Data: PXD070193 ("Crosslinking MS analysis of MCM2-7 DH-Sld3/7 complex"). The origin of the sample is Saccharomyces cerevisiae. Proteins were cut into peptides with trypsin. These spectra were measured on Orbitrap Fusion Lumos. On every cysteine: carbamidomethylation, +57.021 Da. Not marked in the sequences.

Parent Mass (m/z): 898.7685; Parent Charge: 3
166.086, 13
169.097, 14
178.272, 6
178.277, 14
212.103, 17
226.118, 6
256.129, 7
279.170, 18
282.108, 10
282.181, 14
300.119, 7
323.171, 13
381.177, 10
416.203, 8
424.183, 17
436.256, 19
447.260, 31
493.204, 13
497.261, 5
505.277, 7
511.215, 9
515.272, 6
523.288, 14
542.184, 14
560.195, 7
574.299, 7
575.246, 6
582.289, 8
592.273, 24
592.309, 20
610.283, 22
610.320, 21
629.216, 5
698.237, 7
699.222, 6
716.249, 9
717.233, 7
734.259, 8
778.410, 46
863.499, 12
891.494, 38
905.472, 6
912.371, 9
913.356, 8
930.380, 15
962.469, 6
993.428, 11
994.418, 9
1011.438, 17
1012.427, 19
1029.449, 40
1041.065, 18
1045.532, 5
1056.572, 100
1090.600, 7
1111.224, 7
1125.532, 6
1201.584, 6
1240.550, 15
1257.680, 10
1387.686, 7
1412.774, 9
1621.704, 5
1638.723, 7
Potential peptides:
#1 EDNNSSSPVVPNPDSVPPQLSSPALF | 90%
Modifications: none
Share of listed intensity explained: 56%
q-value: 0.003
Source protein: DNA replication licensing factor MCM4 (MCM4, P30665)
Protein's organism: Saccharomyces cerevisiae
Measured neutral mass: 2693.284 Da
Order taken from the database: E1-S5, P8-V9, P11-N12, P13-V16, P17-S22, P23-A24
Ions assigned:
166.086, 13 y1
169.097, 14 ?
178.272, 6 ?
178.277, 14 ?
212.103, 17 ?
226.118, 6 ?
256.129, 7 int. SPA
279.170, 18 y2
282.108, 10 int. PDS-H2O
282.181, 14 int. PAL
300.119, 7 int. PDS
323.171, 13 int. PPQ
381.177, 10 ?
416.203, 8 ?
424.183, 17 int. PNPD
436.256, 19 int. PPQL
447.260, 31 y4
493.204, 13 ?
497.261, 5 ?
505.277, 7 ?
511.215, 9 int. PNPDS
515.272, 6 ?
523.288, 14 int. PPQLS
542.184, 14 b5-H2O
560.195, 7 b5
574.299, 7 ?
575.246, 6 ?
582.289, 8 ?
592.273, 24 ?
592.309, 20 ?
610.283, 22 int. PNPDSV
610.320, 21 int. PPQLSS
629.216, 5 b6-H2O
698.237, 7 ?
699.222, 6 ?
716.249, 9 b7-H2O
717.233, 7 b7-NH3
734.259, 8 b7
778.410, 46 ?
863.499, 12 ?
891.494, 38 ?
905.472, 6 ?
912.371, 9 b9-H2O
913.356, 8 b9-NH3
930.380, 15 b9
962.469, 6 ?
993.428, 11 ?
994.418, 9 ?
1011.438, 17 b10-H2O
1012.427, 19 b10-NH3
1029.449, 40 b10
1041.065, 18 ?
1045.532, 5 ?
1056.572, 100 y10
1090.600, 7 ?
1111.224, 7 ?
1125.532, 6 ?
1201.584, 6 ?
1240.550, 15 b12
1257.680, 10 ?
1387.686, 7 ?
1412.774, 9 ?
1621.704, 5 b16-NH3
1638.723, 7 b16